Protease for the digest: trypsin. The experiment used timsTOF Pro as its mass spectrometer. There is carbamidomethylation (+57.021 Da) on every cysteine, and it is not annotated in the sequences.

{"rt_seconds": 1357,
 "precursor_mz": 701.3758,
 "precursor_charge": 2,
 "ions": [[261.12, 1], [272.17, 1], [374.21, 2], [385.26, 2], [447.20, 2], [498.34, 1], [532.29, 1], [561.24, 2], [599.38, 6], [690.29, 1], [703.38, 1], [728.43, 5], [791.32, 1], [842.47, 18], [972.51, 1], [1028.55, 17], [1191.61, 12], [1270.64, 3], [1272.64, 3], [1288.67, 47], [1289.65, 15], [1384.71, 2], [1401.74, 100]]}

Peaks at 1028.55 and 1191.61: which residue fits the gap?
The spacing comes out at 163.06. That corresponds to tyrosine (Y), residue mass 163.06.

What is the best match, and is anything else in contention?
1. IPYWNETILPR (99%)

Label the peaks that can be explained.
272.17 -> y2 +PR, 385.26 -> y3 +L, 498.34 -> y4 +I, 599.38 -> y5 +T, 728.43 -> y6 +E, 842.47 -> y7 +N, 1028.55 -> y8 +W, 1191.61 -> y9 +Y, 1288.67 -> y10 +P, 374.21 -> b3 +IPY, 1270.64 -> y10-H2O, 1401.74 -> precursor, 261.12 -> internal PY, 561.24 -> internal PYWN

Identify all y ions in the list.
y2, y3, y4, y5, y6, y7, y8, y9 and y10.

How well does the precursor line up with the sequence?
Expected m/z 701.3799; deviation -5.8 ppm.

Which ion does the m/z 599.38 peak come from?
Peak at m/z 599.38, assigned y5: the last 5 residues (TILPR), charge 1+.